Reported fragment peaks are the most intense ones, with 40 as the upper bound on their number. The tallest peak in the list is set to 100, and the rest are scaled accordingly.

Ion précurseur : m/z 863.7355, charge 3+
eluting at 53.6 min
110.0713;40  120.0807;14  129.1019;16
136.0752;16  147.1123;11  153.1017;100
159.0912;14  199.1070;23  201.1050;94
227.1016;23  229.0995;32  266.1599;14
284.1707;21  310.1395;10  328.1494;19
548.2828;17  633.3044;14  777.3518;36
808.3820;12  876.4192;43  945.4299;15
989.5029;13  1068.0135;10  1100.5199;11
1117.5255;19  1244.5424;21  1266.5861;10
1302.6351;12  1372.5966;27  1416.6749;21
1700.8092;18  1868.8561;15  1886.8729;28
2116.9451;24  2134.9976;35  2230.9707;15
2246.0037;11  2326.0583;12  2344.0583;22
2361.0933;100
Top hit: PMPETFWFHNGQQIVNDYTHK
P(correct): 99%
Modified residues: none
Precursor error: -2.3 ppm
Share of listed intensity explained: 71%
Bonds covered: 12 of 20
Protein's organism: Mus musculus
Neutral mass: 2588.185 Da
Labelled peaks: 147.1123 = y1, 284.1707 = y2, 548.2828 = y4, 777.3518 = y6, 876.4192 = y7, 989.5029 = y8, 1302.6351 = y11, 1416.6749 = y12, 1700.8092 = y14, 1886.8729 = y15, 2134.9976 = y17, 1068.0135 = y17++, 2361.0933 = y19, 229.0995 = b2, 129.1019 = y1-H2O, 266.1599 = y2-H2O, 1868.8561 = y15-H2O, 2344.0583 = y19-NH3, 201.1050 = a2, 199.1070 = int. PE-CO, 227.1016 = int. PE, 310.1395 = int. PET-H2O, 328.1494 = int. PET, 110.0713 = imm. H, 120.0807 = imm. F, 136.0752 = imm. Y, 159.0912 = imm. W

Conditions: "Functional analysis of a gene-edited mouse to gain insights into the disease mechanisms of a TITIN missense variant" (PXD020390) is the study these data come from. The sample analysed here came from Mus musculus. The study characterises a CRISPR-edited mouse carrying the titin A178D missense variant, which is linked to non-compaction and dilated cardiomyopathy, to find the disease mechanism. Unsupervised proteomics compared hearts from wild-type and homozygous A178D littermates, with the myofilament and cytoplasmic protein fractions analysed separately. Experimental condition: material: heart. Proteins were digested with trypsin. Instrument | Q Exactive.